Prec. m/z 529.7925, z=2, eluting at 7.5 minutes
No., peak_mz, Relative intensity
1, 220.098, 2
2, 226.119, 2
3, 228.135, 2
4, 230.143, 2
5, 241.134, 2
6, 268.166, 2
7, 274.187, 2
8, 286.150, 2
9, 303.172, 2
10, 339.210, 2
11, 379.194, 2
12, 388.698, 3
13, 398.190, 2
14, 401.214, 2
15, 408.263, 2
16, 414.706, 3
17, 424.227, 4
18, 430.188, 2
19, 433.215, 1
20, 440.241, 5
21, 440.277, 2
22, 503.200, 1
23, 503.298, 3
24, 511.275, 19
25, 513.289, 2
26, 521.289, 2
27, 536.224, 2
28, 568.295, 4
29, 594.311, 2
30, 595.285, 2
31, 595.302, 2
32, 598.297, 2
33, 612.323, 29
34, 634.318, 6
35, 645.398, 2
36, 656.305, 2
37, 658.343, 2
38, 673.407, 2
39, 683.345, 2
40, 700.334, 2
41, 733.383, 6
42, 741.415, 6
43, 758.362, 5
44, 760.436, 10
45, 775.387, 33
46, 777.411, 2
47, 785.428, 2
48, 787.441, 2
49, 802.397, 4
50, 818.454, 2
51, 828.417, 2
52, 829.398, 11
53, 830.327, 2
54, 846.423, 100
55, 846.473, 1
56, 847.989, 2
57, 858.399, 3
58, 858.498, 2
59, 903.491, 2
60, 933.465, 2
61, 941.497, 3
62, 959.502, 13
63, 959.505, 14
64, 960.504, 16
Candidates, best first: {"VLAYTAHQR": "99%"}
Mods: none
Theoretical neutral mass: 1057.5669 Da
Cleavages seen: 6 of 8
Labelled peaks: 286.150 -> y2-NH3 | 379.194 -> y6-H2O²⁺ | 414.706 -> y7-H2O²⁺ | 440.241 -> y3 | 511.275 -> y4 | 594.311 -> y5-H2O | 595.302 -> y5-NH3 | 612.323 -> y5 | 758.362 -> y6-NH3 | 775.387 -> y6 | 828.417 -> y7-H2O | 829.398 -> y7-NH3 | 846.423 -> y7 | 941.497 -> y8-H2O | 959.505 -> y8 | 960.504 -> y8 iso1

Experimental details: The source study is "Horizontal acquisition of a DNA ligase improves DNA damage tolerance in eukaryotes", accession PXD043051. organism=Adineta vaga. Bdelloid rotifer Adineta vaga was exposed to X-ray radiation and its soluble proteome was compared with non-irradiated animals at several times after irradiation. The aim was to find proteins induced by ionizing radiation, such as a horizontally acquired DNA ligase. Experimental condition: material: whole animal soluble protein extract. Enzymatic digestion was performed using trypsin. Data acquired on timsTOF Pro.